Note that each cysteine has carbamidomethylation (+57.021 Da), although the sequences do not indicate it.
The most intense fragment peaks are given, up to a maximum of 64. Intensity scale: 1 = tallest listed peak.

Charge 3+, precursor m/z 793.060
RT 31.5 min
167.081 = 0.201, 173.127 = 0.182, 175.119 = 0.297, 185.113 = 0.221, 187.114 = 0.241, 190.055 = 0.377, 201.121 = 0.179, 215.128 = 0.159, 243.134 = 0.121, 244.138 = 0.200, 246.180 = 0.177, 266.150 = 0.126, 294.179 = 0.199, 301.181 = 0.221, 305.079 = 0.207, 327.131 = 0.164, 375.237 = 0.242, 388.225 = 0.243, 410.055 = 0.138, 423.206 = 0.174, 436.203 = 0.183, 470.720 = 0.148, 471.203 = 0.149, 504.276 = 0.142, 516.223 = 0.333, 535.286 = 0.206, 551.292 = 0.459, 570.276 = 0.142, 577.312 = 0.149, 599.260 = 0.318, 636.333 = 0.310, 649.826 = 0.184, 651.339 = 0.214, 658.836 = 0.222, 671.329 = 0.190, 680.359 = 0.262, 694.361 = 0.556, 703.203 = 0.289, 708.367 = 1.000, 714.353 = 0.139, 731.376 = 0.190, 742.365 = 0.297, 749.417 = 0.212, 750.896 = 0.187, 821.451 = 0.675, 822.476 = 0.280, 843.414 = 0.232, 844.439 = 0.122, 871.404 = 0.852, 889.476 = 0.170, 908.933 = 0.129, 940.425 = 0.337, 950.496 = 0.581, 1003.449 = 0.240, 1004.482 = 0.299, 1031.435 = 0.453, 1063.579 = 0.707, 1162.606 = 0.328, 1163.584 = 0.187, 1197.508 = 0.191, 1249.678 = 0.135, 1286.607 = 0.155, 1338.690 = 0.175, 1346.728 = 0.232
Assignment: RHEFTAECPSVLELGFETVR
Probability correct: 99%
Monoisotopic mass: 2376.1532 Da
Intensity explained: 45%
Bond coverage: 15 of 19
Protein: Beta-crystallin A4 (Cryba4, Q9JJV0)
Residues: 26-45
Residues the ladder does not order: R1-E3, S10-V11, T18-V19
What each peak is: y1 = 175.119, internal-LE = 243.134, y3 = 375.237, b3 = 423.206, b7++ = 436.203, y4 = 504.276, b8++ = 516.223, b4 = 570.276, b10-H2O++ = 599.260, y5 = 651.339, b5 = 671.329, y6 = 708.367, b6 = 742.365, y7 = 821.451, a7 = 843.414, b7 = 871.404, y8 = 950.496, b8 = 1031.435, y9 = 1063.579, b10-H2O = 1197.508, y11 = 1249.678, y12 = 1346.728

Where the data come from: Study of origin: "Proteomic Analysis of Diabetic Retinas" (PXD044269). The sample was taken from Mus musculus. Sample conditions: strain: C57BL/6J; material: retina; extract: global proteome (no glycan enrichment). Protein cleavage by trypsin. Spectra from LTQ Orbitrap Velos.